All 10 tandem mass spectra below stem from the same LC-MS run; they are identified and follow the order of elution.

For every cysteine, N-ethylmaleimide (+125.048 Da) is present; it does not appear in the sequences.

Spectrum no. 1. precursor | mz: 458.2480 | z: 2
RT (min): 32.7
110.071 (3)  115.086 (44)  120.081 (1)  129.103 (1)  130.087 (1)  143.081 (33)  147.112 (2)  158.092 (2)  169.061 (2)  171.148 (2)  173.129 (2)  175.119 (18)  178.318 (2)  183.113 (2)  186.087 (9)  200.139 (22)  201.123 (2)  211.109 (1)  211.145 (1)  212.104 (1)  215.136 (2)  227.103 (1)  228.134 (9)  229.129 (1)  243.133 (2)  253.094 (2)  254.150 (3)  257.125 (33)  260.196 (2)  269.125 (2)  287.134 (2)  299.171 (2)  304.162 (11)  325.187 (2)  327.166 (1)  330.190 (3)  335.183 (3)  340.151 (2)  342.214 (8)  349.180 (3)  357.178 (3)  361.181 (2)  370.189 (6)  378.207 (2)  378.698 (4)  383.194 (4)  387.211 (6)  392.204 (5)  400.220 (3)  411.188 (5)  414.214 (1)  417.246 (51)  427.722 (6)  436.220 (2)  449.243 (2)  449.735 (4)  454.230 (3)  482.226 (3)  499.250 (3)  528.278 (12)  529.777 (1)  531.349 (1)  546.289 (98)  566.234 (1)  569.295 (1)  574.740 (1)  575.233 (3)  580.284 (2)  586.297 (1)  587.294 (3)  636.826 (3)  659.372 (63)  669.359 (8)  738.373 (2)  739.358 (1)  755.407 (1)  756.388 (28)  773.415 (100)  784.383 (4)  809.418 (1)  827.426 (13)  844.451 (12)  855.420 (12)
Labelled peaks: y1 at 175.119, y2 at 304.162, y3 at 417.246, y4 at 546.289, y5 at 659.372, y5++ at 330.190, y6 at 773.415, y6++ at 387.211, y7 at 844.451, b2 at 143.081, b3 at 257.125, b5 at 499.250, y1-NH3 at 158.092, y2-NH3 at 287.134, y3-NH3 at 400.220, y4-H2O at 528.278, y6-H2O at 755.407, y6-NH3 at 756.388, y6-H2O++ at 378.207, y6-NH3++ at 378.698, y7-NH3 at 827.426, y7-NH3++ at 414.214, b5-NH3 at 482.226, a2 at 115.086, a3 at 229.129, parent-H2O++ at 449.243, parent-NH3++ at 449.735, AN internal at 186.087, NL-CO internal at 200.139, NL internal at 228.134, LE internal at 243.133, ANL internal at 299.171, NLE internal at 357.178
Rank 1: AANLELER
Confidence: secure, 99%
Elemental formula: C38H66N12O14; Calculated mass: 914.4821 Da; Explained intensity: 82%; Bond coverage: 7 of 7

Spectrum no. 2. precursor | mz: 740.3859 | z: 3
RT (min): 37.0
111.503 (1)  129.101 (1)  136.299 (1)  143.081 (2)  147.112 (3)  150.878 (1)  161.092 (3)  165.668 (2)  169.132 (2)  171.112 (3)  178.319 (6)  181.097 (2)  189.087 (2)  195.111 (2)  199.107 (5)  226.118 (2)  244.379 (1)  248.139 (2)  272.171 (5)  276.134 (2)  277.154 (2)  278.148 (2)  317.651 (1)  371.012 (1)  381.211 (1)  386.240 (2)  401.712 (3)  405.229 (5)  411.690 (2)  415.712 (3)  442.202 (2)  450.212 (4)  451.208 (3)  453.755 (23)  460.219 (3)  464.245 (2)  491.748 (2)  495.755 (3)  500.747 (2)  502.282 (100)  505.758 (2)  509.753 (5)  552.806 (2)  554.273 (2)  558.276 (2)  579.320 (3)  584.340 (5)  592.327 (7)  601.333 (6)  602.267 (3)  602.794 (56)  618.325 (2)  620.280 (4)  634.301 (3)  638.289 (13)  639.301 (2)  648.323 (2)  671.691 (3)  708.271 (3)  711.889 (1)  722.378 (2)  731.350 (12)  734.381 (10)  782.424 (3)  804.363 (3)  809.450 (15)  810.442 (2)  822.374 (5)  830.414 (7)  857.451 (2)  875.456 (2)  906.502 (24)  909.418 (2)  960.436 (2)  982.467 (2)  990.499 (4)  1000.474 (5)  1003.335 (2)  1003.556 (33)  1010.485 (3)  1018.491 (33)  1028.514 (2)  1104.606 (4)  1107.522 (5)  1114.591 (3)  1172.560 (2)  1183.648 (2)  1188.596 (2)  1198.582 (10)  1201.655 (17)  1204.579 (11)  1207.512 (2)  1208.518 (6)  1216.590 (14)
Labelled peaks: y1 at 147.112, y4 at 386.240, y6 at 584.340, y8 at 809.450, y8++ at 405.229, y9 at 906.502, y9++ at 453.755, y10 at 1003.556, y10++ at 502.282, y11 at 1104.606, y11++ at 552.806, y12 at 1201.655, y12++ at 601.333, b2 at 189.087, b6 at 638.289, b8 at 822.374, b8++ at 411.690, b9++ at 460.219, b10 at 1018.491, b10++ at 509.753, b11++ at 558.276, b12 at 1216.590, y1-H2O at 129.101, y12-H2O at 1183.648, y12-H2O++ at 592.327, y16-H2O++ at 782.424, b6-H2O at 620.280, b8-H2O at 804.363, b9-H2O++ at 451.208, b10-H2O++ at 500.747, b12-H2O at 1198.582, b13-H2O++ at 648.323, b21-NH3++ at 1028.514, a2 at 161.092, a10 at 990.499, a12 at 1188.596, parent-H2O+++ at 734.381, AA internal at 143.081, TP-CO internal at 171.112, TP-H2O internal at 181.097, PP internal at 195.111, TP internal at 199.107, QP internal at 226.118, PSPV internal at 381.211, PSHQ internal at 450.212, PTPPPQ internal at 618.325
Rank 1: STPSHQPSPVPTPPPQPTPAAK
Confidence: secure, 99%
Elemental formula: C99H155N27O31; Calculated mass: 2218.1382 Da; Explained intensity: 67%; Bond coverage: 12 of 21; Organism: Rhodotorula toruloides

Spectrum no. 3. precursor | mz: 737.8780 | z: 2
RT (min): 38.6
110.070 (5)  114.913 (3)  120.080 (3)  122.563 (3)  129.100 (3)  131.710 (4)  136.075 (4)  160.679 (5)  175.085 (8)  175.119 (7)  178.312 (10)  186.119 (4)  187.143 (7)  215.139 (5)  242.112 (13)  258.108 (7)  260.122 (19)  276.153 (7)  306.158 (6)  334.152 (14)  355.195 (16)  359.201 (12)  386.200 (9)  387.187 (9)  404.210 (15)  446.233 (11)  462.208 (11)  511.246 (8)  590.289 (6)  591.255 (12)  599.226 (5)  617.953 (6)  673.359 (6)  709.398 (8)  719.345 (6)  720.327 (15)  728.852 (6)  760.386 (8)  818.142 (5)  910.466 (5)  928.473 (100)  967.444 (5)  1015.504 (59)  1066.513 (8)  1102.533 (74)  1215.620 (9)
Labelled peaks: y1 at 175.119, y3 at 359.201, y4 at 446.233, y6 at 673.359, y7 at 760.386, y9 at 928.473, y10 at 1015.504, y11 at 1102.533, y12 at 1215.620, b3 at 260.122, y9-H2O at 910.466, b3-H2O at 242.112, b4-H2O at 355.195, TL-CO internal at 187.143, TL internal at 215.139, ASNI internal at 386.200
Rank 1: SATLSSPASNISPSR
Confidence: secure, 99%
Elemental formula: C60H103N19O24; Calculated mass: 1473.7423 Da; Explained intensity: 63%; Bond coverage: 9 of 14

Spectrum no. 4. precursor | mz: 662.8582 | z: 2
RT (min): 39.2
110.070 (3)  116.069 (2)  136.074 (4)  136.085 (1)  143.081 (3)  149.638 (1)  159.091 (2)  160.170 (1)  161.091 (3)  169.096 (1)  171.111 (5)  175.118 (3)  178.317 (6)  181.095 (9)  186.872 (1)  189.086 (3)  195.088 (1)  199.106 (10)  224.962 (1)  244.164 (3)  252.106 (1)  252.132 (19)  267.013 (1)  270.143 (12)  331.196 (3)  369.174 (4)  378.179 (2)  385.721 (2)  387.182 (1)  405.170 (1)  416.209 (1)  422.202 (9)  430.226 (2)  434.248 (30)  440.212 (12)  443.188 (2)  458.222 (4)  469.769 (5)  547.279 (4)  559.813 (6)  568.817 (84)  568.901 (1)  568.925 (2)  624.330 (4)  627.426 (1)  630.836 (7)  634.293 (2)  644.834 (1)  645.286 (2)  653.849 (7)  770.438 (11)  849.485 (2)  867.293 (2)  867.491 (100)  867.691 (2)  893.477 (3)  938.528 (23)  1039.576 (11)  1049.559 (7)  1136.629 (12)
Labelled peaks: y2 at 244.164, y3 at 331.196, y8 at 770.438, y8++ at 385.721, y9 at 867.491, y9++ at 434.248, y10 at 938.528, y10++ at 469.769, y11 at 1039.576, y12 at 1136.629, y12++ at 568.817, b2 at 189.086, b4 at 387.182, b5 at 458.222, y9-H2O at 849.485, y12-H2O++ at 559.813, b4-H2O at 369.174, b5-H2O at 440.212, a2 at 161.091, a5 at 430.226, parent-H2O++ at 653.849, AP internal at 169.096, TP-CO internal at 171.111, TP-H2O internal at 181.095, TP internal at 199.106, PTA-H2O internal at 252.132, PTA internal at 270.143
Rank 1: STPTAPPASALSPK
Confidence: secure, 99%
Elemental formula: C58H97N15O20; Calculated mass: 1323.7034 Da; Explained intensity: 82%; Bond coverage: 7 of 13; Organism: Rhodotorula toruloides

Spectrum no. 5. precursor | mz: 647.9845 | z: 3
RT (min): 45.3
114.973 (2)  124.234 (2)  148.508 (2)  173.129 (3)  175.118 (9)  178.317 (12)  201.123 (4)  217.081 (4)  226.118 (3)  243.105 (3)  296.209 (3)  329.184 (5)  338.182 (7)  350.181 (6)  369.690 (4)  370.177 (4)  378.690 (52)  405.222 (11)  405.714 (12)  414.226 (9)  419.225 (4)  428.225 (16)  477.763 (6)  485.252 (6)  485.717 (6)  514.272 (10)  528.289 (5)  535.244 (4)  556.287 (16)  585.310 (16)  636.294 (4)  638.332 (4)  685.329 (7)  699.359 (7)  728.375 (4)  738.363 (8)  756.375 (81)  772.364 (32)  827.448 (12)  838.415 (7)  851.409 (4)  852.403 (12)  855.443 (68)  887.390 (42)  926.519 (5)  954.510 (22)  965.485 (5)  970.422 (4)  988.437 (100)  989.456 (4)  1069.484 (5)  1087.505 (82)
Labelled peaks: y1 at 175.118, y2 at 338.182, y3 at 485.252, y4 at 556.287, y5 at 685.329, y6 at 772.364, y7 at 887.390, y8 at 988.437, y9 at 1087.505, b6 at 514.272, b7 at 585.310, b8 at 699.359, b8++ at 350.181, b9 at 756.375, b9++ at 378.690, b10 at 855.443, b10++ at 428.225, b11 at 954.510, b11++ at 477.763, y8-H2O at 970.422, y8-H2O++ at 485.717, b9-H2O at 738.363, b9-H2O++ at 369.690, b9-NH3++ at 370.177, b10-NH3 at 838.415, a9 at 728.375, a10 at 827.448, a11 at 926.519, VT-CO internal at 173.129, VT internal at 201.123, TD internal at 217.081
Rank 1: RGATGAANGVVTDSEAFYR
Confidence: secure, 99%
Elemental formula: C82H128N26O29; Calculated mass: 1940.9341 Da; Explained intensity: 85%; Bond coverage: 13 of 18

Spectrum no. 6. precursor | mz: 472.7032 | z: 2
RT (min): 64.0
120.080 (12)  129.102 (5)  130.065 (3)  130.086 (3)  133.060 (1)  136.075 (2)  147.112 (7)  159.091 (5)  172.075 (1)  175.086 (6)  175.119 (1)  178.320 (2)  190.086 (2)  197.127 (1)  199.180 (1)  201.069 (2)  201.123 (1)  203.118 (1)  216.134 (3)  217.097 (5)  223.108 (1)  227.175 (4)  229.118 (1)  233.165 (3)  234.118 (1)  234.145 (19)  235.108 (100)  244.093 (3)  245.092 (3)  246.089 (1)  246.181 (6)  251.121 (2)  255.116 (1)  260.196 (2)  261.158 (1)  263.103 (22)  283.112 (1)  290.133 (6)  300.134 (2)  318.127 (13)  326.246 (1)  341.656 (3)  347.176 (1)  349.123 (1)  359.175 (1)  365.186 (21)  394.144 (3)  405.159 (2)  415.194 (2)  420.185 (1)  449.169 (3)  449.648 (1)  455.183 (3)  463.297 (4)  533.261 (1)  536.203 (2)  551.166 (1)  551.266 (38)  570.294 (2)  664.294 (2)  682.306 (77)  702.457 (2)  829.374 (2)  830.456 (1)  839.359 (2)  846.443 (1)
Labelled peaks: y1 at 147.112, y2 at 234.145, y3 at 365.186, y4 at 551.266, y5 at 682.306, y5++ at 341.656, y6 at 829.374, y6++ at 415.194, b2 at 263.103, b3 at 394.144, y1-H2O at 129.102, y1-NH3 at 130.086, y2-H2O at 216.134, y3-H2O at 347.176, y5-H2O at 664.294, b2-H2O at 245.092, a2 at 235.108, MW-CO internal at 290.133, MW internal at 318.127, WMS internal at 405.159, MWM internal at 449.169, MWMS internal at 536.203, immonium F at 120.080, immonium W at 159.091
Rank 1: DFMWMSK
Confidence: secure, 99%
Elemental formula: C43H61N9O11S2; Calculated mass: 943.3932 Da; Explained intensity: 81%; Bond coverage: 6 of 6

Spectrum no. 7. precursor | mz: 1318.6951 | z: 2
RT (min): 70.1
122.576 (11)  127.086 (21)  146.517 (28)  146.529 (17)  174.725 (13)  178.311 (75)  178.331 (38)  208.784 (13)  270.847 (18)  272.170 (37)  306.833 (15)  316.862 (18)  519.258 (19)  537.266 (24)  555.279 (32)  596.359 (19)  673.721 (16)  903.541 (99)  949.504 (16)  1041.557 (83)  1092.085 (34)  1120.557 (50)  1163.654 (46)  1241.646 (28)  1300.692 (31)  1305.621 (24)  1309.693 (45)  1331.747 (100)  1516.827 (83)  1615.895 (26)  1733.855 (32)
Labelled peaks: y2 at 272.170, y6 at 596.359, y9 at 903.541, y11 at 1163.654, y13 at 1331.747, y16 at 1516.827, y17 at 1615.895, y20++ at 949.504, y22++ at 1041.557, y23++ at 1092.085, y26++ at 1241.646, b6 at 555.279, b12 at 1120.557, b15 at 1305.621, b19 at 1733.855, b6-H2O at 537.266, a2 at 127.086, parent-H2O++ at 1309.693
Rank 1: GPPTTTPSPNAVGGAPAPYPPLGPGLPR
Confidence: probable, 90%
Elemental formula: C120H186N32O35; Calculated mass: 2635.3758 Da; Explained intensity: 72%; Bond coverage: 11 of 27

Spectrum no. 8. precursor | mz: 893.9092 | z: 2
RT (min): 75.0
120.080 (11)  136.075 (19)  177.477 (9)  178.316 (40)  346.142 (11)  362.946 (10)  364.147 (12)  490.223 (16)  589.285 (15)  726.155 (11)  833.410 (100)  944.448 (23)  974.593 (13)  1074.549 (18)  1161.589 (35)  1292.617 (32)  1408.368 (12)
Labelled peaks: y4 at 490.223, y5 at 589.285, y7 at 833.410, y9 at 1074.549, y10 at 1161.589, y11 at 1292.617, b3 at 364.147, y8-NH3 at 944.448, b3-H2O at 346.142, immonium F at 120.080, immonium Y at 136.075
Rank 1: EAYMMSLQPFVDNNK
Confidence: secure, 99%
Elemental formula: C78H119N19O25S2; Calculated mass: 1785.8066 Da; Explained intensity: 75%; Bond coverage: 7 of 14

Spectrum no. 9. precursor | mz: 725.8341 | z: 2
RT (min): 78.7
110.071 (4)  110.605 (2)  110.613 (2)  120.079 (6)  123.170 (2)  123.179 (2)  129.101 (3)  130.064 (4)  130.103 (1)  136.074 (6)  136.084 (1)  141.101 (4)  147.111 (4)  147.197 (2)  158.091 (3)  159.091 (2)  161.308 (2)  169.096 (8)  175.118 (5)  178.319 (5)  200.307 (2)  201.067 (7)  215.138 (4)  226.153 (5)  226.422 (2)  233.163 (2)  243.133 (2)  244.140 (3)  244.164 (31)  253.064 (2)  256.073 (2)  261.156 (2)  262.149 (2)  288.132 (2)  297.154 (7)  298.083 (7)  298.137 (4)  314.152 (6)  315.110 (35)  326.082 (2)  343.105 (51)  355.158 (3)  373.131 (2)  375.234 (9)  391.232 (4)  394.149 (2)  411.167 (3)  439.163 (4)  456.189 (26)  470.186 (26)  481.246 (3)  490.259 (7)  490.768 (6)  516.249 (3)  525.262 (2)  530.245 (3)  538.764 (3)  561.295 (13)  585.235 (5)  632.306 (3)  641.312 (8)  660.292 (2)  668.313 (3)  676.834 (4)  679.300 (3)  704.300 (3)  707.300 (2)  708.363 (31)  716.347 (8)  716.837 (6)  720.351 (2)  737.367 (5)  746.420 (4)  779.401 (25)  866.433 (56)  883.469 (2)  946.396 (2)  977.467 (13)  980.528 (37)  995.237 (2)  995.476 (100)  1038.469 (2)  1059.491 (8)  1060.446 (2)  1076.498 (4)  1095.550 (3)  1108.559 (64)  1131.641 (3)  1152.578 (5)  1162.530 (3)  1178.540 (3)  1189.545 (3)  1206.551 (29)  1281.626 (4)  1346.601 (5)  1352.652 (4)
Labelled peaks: y1 at 175.118, y2 at 262.149, y3 at 375.234, y4 at 490.259, y5 at 561.295, y6 at 708.363, y7 at 779.401, y8 at 866.433, y9 at 995.476, y10 at 1108.559, b2 at 343.105, b3 at 456.189, b4 at 585.235, y1-NH3 at 158.091, y2-H2O at 244.140, y9-H2O at 977.467, y11-NH3++ at 660.292, b2-NH3 at 326.082, b3-NH3 at 439.163, a2 at 315.110, IE-CO internal at 215.138, IE internal at 243.133, immonium F at 120.079
Rank 1: NCIESAFADLSR
Confidence: secure, 99%
Elemental formula: C61H95N17O22S; Calculated mass: 1449.6558 Da; Explained intensity: 56%; Bond coverage: 10 of 11

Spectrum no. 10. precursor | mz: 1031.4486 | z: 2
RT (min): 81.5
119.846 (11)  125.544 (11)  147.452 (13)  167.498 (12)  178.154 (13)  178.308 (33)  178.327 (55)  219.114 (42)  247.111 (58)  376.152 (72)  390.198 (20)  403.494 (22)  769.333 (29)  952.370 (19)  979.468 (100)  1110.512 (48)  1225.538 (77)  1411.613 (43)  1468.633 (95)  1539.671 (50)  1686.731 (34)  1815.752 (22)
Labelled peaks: y4 at 390.198, y7 at 769.333, y9 at 979.468, y10 at 1110.512, y11 at 1225.538, y12 at 1411.613, y13 at 1468.633, y14 at 1539.671, y15 at 1686.731, b2 at 247.111, b3 at 376.152, a2 at 219.114
Rank 1: M[Oxidation]VEFAGWDMPLSYEGADK
Confidence: secure, 99%
Elemental formula: C92H132N20O30S2; Calculated mass: 2060.8860 Da; Explained intensity: 76%; Bond coverage: 10 of 17; Organism: Rhodotorula toruloides

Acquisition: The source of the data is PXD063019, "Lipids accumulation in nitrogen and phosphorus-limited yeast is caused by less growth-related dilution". Organisms in this study: Yarrowia lipolytica and Rhodotorula toruloides. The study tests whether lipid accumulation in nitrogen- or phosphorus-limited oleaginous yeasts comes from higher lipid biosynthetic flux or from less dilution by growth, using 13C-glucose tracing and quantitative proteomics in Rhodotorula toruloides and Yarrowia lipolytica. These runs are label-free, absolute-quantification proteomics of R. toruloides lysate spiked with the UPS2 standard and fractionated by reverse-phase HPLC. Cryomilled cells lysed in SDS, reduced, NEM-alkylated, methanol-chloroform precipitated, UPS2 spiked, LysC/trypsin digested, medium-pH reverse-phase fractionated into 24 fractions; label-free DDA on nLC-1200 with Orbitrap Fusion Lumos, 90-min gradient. Experimental condition: strain: IFO0880; material: cells; method: label-free data-dependent acquisition, Orbitrap Fusion Lumos. Protease used: trypsin. Fragmentation | HCD.